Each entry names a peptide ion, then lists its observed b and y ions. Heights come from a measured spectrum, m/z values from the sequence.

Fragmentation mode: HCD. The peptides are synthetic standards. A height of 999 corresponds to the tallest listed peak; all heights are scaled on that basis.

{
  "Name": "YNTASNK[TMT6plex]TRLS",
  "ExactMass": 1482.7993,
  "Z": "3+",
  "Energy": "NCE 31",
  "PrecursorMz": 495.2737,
  "mz_array": [603.85, 660.88, 517.81, 553.33, 278.11, 474.30, 417.27, 476.28, 379.16],
  "intensity_array": [999, 440, 430, 420, 160, 90, 40, 40, 20],
  "ann": ["y9(2+)", "y10(2+)", "y7(2+)", "y8(2+)", "b2", "y6(2+)", "y5(2+)", "y4", "b3"]
}

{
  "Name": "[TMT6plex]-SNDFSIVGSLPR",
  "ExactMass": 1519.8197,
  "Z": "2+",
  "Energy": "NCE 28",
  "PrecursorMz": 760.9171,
  "mz_array": [546.27, 975.56, 272.17, 317.20, 893.46, 529.31, 1249.66, 780.37, 992.53, 628.38, 175.12, 828.49, 1136.58, 431.25, 693.34, 1204.63, 385.26, 741.46, 1090.59, 472.29, 1049.55, 1346.72],
  "intensity_array": [999, 500, 170, 130, 120, 110, 100, 90, 90, 80, 70, 70, 70, 60, 60, 60, 40, 40, 40, 30, 30, 30],
  "ann": ["b3", "y9", "y2", "b1", "b6", "y5", "b10", "b5", "b7", "y6", "y1", "y8", "b9", "b2", "b4", "y11", "y3", "y7", "y10", "y4", "b8", "b11"]
}

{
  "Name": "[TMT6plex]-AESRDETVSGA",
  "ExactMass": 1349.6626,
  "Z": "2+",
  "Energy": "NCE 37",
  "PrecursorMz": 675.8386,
  "mz_array": [394.71, 602.80, 459.23, 631.31, 559.29, 509.75, 430.25, 921.43, 234.11, 147.08, 301.21, 1050.47, 517.28, 1018.50, 1117.57, 788.41],
  "intensity_array": [999, 679, 659, 659, 579, 559, 509, 480, 460, 270, 270, 260, 140, 110, 80, 70],
  "ann": ["b5(2+)", "b9(2+)", "b6(2+)", "b10(2+)", "b8(2+)", "b7(2+)", "b2", "y9", "y3", "y2", "b1", "y10", "b3", "b7", "b8", "b5"]
}

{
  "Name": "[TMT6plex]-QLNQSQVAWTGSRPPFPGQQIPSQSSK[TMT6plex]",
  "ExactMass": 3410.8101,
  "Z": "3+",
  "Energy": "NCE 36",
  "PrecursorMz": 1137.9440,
  "mz_array": [862.48, 358.23, 928.50, 376.28, 585.36, 713.41, 1027.57, 1098.61, 550.34, 471.31, 1385.76, 975.57, 800.45, 765.43, 463.31, 863.97, 1193.13, 843.45, 1629.88, 1726.93, 678.40, 1064.57, 1284.69, 1014.04, 1471.26, 815.44, 1103.63, 1157.61, 1219.13, 1275.67, 1350.21],
  "intensity_array": [999, 559, 320, 240, 230, 230, 220, 200, 190, 160, 150, 140, 130, 120, 110, 100, 100, 90, 90, 90, 80, 80, 70, 60, 60, 50, 50, 50, 50, 50, 50],
  "ann": ["y6", "b1", "b6", "y1", "b3", "b4", "b7", "b8", "y3", "b2", "y11", "y7", "b5", "y5", "y2", "y14(2+)", "y20(2+)", "b13(2+)", "y13", "y14", "y4", "y18(2+)", "b9", "b16(2+)", "y25(2+)", "y13(2+)", "y8", "y19(2+)", "b20(2+)", "b21(2+)", "y23(2+)"]
}

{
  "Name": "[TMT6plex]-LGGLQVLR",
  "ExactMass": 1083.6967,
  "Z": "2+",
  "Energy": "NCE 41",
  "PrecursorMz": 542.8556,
  "mz_array": [698.44, 175.12, 570.38, 742.46, 457.30, 797.51, 343.25, 288.20, 387.27, 400.28, 685.44, 515.33, 628.41],
  "intensity_array": [999, 799, 579, 420, 410, 310, 160, 80, 70, 70, 60, 50, 30],
  "ann": ["b5", "y1", "b4", "y7", "b3", "b6", "b1", "y2", "y3", "b2", "y6", "y4", "y5"]
}

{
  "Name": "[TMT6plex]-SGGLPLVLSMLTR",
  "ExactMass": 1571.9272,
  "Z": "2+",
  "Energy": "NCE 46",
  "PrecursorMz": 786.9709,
  "mz_array": [544.33, 431.25, 754.47, 175.12, 853.53, 317.20, 1029.61, 641.38, 374.22, 276.17, 607.32, 720.41, 819.48, 389.25, 520.29, 1256.74, 932.56, 1398.82],
  "intensity_array": [999, 719, 719, 529, 210, 170, 170, 160, 150, 90, 70, 70, 70, 60, 40, 40, 30, 30],
  "ann": ["b4", "b3", "b6", "y1", "b7", "b1", "y9", "b5", "b2", "y2", "y5", "y6", "y7", "y3", "y4", "y12", "y8", "b12"]
}

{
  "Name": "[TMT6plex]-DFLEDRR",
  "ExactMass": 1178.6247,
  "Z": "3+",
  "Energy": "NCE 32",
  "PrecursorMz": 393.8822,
  "mz_array": [166.11, 223.63, 492.27, 345.20, 418.22, 175.12, 605.35, 849.42, 734.39, 331.22, 344.69, 503.26, 446.25, 288.15, 575.29],
  "intensity_array": [999, 972, 766, 684, 561, 356, 260, 205, 192, 123, 82, 82, 55, 41, 41],
  "ann": ["y2(2+)", "y3(2+)", "b2", "b1", "y6(2+)", "y1", "b3", "b5", "b4", "y2", "y5(2+)", "b6(2+)", "y3", "y4(2+)", "y4"]
}

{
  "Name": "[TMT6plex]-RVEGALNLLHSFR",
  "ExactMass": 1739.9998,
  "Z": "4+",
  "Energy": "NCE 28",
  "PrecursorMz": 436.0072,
  "mz_array": [485.29, 541.83, 546.28, 273.64, 409.22, 598.37, 428.27, 371.72, 659.36, 175.12, 330.18, 444.94, 969.57, 322.19],
  "intensity_array": [999, 708, 527, 254, 254, 182, 127, 54, 54, 36, 36, 36, 36, 18],
  "ann": ["b7(2+)", "b8(2+)", "y4", "y4(2+)", "y3", "b9(2+)", "b6(2+)", "b5(2+)", "y5", "y1", "y5(2+)", "b10(3+)", "b7", "y2"]
}

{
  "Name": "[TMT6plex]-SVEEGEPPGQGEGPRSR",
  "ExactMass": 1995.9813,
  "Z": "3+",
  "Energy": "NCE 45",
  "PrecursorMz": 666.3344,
  "mz_array": [731.38, 545.31, 860.42, 674.36, 317.20, 520.77, 416.27, 569.29, 286.67, 175.12, 572.33, 1040.52, 262.15, 758.39, 943.47, 1137.58, 472.24, 258.16, 379.70, 515.30, 443.73, 662.32, 701.37, 886.45, 957.47, 791.37, 868.43, 351.19, 726.84, 840.90, 911.94, 1323.64],
  "intensity_array": [999, 869, 729, 589, 549, 490, 460, 460, 270, 250, 180, 180, 150, 80, 80, 80, 70, 40, 40, 40, 30, 30, 30, 30, 30, 20, 20, 10, 10, 10, 10, 10],
  "ann": ["b5", "b3", "b6", "b4", "b1", "y10(2+)", "b2", "y11(2+)", "y5(2+)", "y1", "y5", "y10", "y2", "y7", "y9", "y11", "y9(2+)", "y4(2+)", "y7(2+)", "y4", "y8(2+)", "y13(2+)", "y6", "y8", "b7", "y15(2+)", "b15(2+)", "y6(2+)", "y14(2+)", "y16(2+)", "b16(2+)", "y13"]
}

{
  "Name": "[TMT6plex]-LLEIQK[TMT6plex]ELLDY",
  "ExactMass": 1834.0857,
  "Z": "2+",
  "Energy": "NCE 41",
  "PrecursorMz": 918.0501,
  "mz_array": [585.38, 343.25, 656.92, 456.34, 698.46, 826.52, 827.51, 713.46, 592.39, 1009.58, 1137.64, 770.00, 1250.72, 1492.85, 1379.76, 297.11, 182.08],
  "intensity_array": [999, 649, 569, 370, 330, 300, 240, 190, 170, 100, 70, 60, 60, 50, 40, 20, 10],
  "ann": ["b3", "b1", "b7(2+)", "b2", "b4", "b5", "b10(2+)", "b8(2+)", "b6(2+)", "y6", "y7", "b9(2+)", "y8", "y10", "y9", "y2", "y1"]
}

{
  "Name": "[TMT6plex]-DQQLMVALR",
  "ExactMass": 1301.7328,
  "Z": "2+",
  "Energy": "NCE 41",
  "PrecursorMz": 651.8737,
  "mz_array": [601.31, 175.12, 714.40, 845.44, 345.20, 958.55, 473.26, 944.51, 1015.54, 359.24, 589.35, 702.43, 458.31, 288.20, 830.49, 1128.63],
  "intensity_array": [999, 959, 909, 749, 480, 480, 310, 250, 150, 110, 110, 110, 100, 90, 90, 60],
  "ann": ["b3", "y1", "b4", "b5", "b1", "y8", "b2", "b6", "b7", "y3", "y5", "y6", "y4", "y2", "y7", "b8"]
}

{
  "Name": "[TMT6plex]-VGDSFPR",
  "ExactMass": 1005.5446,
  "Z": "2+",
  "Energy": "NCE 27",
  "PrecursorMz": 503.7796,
  "mz_array": [506.27, 501.29, 735.39, 678.32, 175.12, 272.17, 329.24, 588.32, 832.44, 419.24],
  "intensity_array": [999, 959, 160, 70, 60, 60, 60, 50, 30, 10],
  "ann": ["y4", "b3", "b5", "y6", "y1", "y2", "b1", "b4", "b6", "y3"]
}